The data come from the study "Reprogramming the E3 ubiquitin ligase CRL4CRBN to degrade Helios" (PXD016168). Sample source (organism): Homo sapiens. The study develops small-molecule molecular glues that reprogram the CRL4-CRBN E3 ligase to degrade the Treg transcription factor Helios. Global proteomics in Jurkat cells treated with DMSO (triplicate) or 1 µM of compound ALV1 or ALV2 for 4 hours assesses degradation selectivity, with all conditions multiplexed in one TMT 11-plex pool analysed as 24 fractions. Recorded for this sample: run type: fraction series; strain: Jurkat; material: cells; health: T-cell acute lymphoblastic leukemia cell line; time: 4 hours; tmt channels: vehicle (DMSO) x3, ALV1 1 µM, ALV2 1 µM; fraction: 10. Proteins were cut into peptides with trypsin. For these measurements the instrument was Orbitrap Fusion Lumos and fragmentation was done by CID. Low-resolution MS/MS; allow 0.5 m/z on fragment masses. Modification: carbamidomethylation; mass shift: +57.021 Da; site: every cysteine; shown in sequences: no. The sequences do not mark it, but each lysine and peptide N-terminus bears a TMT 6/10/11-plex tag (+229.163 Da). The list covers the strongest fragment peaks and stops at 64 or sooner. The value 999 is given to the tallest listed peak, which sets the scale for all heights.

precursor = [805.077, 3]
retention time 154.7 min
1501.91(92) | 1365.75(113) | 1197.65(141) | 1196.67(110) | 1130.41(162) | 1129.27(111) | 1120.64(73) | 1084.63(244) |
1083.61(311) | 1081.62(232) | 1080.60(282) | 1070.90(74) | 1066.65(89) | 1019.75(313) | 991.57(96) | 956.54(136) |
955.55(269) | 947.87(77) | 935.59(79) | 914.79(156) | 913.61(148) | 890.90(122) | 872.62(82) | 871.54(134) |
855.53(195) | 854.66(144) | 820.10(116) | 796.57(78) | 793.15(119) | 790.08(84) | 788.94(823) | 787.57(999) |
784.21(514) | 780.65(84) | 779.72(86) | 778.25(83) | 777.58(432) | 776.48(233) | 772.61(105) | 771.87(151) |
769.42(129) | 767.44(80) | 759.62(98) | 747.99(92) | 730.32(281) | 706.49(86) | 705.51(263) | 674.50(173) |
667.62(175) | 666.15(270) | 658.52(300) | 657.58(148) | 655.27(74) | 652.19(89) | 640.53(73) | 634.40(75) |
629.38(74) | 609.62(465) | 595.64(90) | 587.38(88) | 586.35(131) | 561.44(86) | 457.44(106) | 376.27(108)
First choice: NFPYSLEHLQTSYCGLVR (probable)
Modified residues: only the fixed ones; Monoisotopic mass: 2412.2099 Da; Matched intensity: 32%; Protein: Leucine-rich repeat protein 1 (LRR1, Q96L50); Species: Homo sapiens
What each peak is:
y5-H2O	586.35
b8²⁺ or y15³⁺	609.62
y11-H2O²⁺	658.52
b9²⁺	666.15
y11²⁺	667.62
b10²⁺	730.32
y6	767.44
y7	854.66
y15²⁺	913.61
y8	955.55
y8 M+1	956.54
b16²⁺	1070.90
b7	1080.60
b7 M+1	1081.62
y9	1083.61
y9 M+1	1084.63
y10	1196.67